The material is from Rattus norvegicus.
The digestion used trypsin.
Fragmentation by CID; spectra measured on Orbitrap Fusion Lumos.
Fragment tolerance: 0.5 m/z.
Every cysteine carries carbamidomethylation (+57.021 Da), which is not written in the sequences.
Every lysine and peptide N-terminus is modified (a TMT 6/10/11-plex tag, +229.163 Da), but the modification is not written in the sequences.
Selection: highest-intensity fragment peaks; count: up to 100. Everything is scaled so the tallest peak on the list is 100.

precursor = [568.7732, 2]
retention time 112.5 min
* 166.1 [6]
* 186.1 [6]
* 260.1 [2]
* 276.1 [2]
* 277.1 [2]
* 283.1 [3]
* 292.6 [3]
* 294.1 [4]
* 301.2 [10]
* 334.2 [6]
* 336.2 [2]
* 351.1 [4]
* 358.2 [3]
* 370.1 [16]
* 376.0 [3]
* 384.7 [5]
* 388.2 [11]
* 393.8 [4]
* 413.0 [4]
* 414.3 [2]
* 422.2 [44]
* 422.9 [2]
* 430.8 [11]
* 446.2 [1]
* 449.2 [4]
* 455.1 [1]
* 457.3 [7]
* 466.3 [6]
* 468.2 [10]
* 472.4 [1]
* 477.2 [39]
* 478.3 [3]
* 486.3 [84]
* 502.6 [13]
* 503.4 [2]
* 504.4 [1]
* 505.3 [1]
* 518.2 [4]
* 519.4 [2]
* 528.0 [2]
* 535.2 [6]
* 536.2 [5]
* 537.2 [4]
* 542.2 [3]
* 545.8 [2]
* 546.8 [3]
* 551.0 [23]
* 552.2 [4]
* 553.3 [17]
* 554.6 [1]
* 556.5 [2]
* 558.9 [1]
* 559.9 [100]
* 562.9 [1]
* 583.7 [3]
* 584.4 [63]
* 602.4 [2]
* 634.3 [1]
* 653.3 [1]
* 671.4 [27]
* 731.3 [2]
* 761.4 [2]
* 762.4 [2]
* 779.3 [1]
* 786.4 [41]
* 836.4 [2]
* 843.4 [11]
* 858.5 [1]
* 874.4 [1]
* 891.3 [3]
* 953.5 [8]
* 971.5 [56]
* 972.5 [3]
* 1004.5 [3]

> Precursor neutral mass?
Subtract 1.00728 from the m/z and multiply the result by 2: 1135.532 Da.

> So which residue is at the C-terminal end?
It is phenylalanine (F).

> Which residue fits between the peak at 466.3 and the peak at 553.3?
The gap equals 87.0 and corresponds to serine (S), which has a residue mass of 87.0.

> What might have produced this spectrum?
AGPESDGQF (99%)

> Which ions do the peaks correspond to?
166.1 is y1, 294.1 is y2, 351.1 is y3, 466.3 is y4, 553.3 is y5, 836.4 is y8, 301.2 is b1, 358.2 is b2, 584.4 is b4, 671.4 is b5, 786.4 is b6, 843.4 is b7, 971.5 is b8, 276.1 is y2-H2O, 334.2 is y3-NH3, 449.2 is y4-NH3, 535.2 is y5-H2O, 953.5 is b8-H2O, 559.9 is p-H2O 2+, 972.5 is b8 13C

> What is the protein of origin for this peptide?
ATP synthase F(0) complex subunit k, mitochondrial (Atp5mk, Q9JJW3), residues 2 to 10 (shared; other genes: 2).